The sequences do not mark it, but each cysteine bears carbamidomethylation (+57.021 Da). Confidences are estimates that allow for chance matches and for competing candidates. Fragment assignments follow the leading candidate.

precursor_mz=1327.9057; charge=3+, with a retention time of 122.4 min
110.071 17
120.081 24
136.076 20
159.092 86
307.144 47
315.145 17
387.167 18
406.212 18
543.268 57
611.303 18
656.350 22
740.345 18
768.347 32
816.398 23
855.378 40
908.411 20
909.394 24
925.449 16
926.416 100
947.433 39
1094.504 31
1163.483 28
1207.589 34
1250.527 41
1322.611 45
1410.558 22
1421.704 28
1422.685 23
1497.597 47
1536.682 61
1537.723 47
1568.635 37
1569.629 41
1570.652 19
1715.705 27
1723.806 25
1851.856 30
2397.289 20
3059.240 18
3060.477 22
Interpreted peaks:
* 307.144 = y2 +CK
* 406.212 = y3 +V
* 543.268 = y4 +H
* 656.350 = y5 +I
* 816.398 = y6 +C
* 947.433 = y7 +M
* 1163.483 = y9 +TD
* 1250.527 = y10 +S
* 1410.558 = y11 +C
* 1497.597 = y12 +S
* 1568.635 = y13 +A
* 1715.705 = y14 +F
* 387.167 = b3 +(pyro)-QQF
* 768.347 = b6 +PFH
* 855.378 = b7 +S
* 926.416 = b8 +A
* 1094.504 = b10 +PA
* 1207.589 = b11 +L
* 1322.611 = b12 +D
* 1421.704 = b13 +V
* 908.411 = b8-H2O
* 909.394 = b8-NH3
* 315.145 = WQ internal
* 611.303 = PALDVD internal
* 110.071 = Imm-H
* 120.081 = Imm-F
* 159.092 = Imm-W
* 1569.629 = y13 13C
Candidate peptides:
1) (pyro)-QQFPFHSAPALDVDWQSNNTFASCSTDMCIHVCK: confident
Modifications: cyclisation to pyroglutamate on the N-terminus
Molecular formula: C172H249N47O55S4
Calculated monoisotopic mass: 3980.7015 Da
Precursor mass error: -1.6 ppm
Matched intensity: 75%
Bonds covered: 20 of 33
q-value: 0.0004
Taxon: Mus musculus
Stretches of unproven order: Q1-F3, P4-H6, P9-A10, D14-T20, T26-D27, C33-K34

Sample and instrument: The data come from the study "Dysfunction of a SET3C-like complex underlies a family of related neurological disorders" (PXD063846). Taxonomy: Mus musculus. The protease used was trypsin. Fragmentation method: HCD.